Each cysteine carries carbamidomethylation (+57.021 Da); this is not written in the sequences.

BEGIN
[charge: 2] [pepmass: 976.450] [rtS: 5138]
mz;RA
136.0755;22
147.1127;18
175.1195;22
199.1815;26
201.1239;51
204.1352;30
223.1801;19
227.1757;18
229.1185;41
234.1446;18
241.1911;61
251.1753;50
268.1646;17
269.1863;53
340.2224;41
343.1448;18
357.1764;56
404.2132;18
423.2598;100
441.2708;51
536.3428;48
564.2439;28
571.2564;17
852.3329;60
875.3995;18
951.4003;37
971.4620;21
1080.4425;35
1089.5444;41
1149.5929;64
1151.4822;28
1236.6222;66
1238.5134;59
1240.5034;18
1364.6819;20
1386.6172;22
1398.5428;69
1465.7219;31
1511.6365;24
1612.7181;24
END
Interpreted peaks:
y1 147.1127
internal-EV-CO 201.1239
y2 204.1352
internal-EV 229.1185
a2 241.1911
b2-H2O 251.1753
b2 269.1863
b3 340.2224
y4 404.2132
b4-H2O 423.2598
b4 441.2708
b5-H2O 536.3428
y5 564.2439
y7 852.3329
y8 951.4003
y9 1080.4425
y10 1151.4822
y11 1238.5134
y12 1398.5428
y13 1511.6365
Sequence: [Acetyl]-LLATLCSAEVCQCAEGK (fairly high, 85%)
Modified residues: acetylation on the N-terminus
Elemental formula: C79H134N22O29S3
Bonds covered: 13 of 16
Precursor neutral mass: 1950.885 Da
Order taken from the database: L1-L2, C11-Q12, A14-E15

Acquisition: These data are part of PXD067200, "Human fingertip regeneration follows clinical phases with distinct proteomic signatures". This one is from Homo sapiens. Sample conditions: material: wound fluid; clinical group: fingertip amputation wound; treatment: silicone finger cap. Proteins were subjected to digestion with trypsin. MS used: Q Exactive HF.